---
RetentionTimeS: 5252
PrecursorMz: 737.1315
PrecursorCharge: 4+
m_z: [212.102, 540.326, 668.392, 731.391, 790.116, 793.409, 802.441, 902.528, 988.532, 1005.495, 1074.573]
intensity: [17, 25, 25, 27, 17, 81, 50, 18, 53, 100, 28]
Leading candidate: RALAQAGFDSVQVVEAQAVPDPDFSTVK
P(correct): 60%
Matched peaks:
ion	m/z
y7	793.409
y9	1005.495
b5	540.326
b7	668.392

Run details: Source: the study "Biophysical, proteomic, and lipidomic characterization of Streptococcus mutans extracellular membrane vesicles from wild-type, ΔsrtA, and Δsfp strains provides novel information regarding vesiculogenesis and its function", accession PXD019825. Origin (species): Streptococcus mutans serotype C. Recorded for this sample: material: cytoplasmic membrane; medium: Terleckyj defined medium; genotype: sfp deletion. Cleaved with trypsin. Mass spectrometer: Q Exactive HF.